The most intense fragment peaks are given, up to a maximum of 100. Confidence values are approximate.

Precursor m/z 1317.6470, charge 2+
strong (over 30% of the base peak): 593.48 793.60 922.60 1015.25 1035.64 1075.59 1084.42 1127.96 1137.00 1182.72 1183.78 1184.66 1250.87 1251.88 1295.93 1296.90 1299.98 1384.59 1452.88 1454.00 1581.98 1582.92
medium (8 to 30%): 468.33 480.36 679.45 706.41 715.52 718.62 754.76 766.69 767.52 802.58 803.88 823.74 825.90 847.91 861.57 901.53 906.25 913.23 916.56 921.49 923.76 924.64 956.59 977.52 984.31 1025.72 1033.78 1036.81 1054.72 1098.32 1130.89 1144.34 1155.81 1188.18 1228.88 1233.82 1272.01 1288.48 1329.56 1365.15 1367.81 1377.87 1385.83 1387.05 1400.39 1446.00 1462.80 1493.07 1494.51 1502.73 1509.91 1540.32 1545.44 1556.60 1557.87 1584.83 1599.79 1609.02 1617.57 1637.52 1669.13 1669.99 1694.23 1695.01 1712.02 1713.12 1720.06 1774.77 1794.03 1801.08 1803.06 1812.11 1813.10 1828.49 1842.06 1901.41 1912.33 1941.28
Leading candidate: [Delta:H(2)C(2)]-LQISPEETEEMANTLESILDFAK (medium)
Fragment assignments:
468.33  b4
480.36  y4
593.48  y5
706.41  y6
793.60  y7
823.74  b7
922.60  y8
923.76  y8 isotope
1025.72  a9
1084.42  y19 2+
1127.96  y20 2+
1137.00  y10
1182.72  b10
1233.82  y11-NH3
1250.87  y11
1251.88  y11 isotope
1367.81  b12-NH3
1384.59  b12
1452.88  y13
1454.00  y13 isotope
1581.98  y14
1582.92  y14 isotope
1599.79  b14
1713.12  b15
1794.03  y16-H2O
1812.11  y16
1842.06  b16

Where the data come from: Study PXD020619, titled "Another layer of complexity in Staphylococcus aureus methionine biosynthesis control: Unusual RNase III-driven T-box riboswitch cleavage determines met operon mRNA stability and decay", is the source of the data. The sample was sourced from Staphylococcus aureus subsp. aureus str. Newman. Glass-bead lysis, TCEP reduction, iodoacetamide alkylation, tryptic in-solution digest, C18 ZipTip desalting; nanoLC (20 cm C18, 180 min acetonitrile gradient) on Orbitrap Elite/Velos Pro, full scan at 60,000 resolution, top-20 CID MS/MS in ion trap. Conditions of this sample: strain: Newman; material: cells; medium: chemically defined medium without methionine; treatment: methionine addition after methionine deprivation; dose: 10 mM methionine. The peptides come from proteins digested with trypsin. MS2 resolution: low (0.5 m/z tolerance).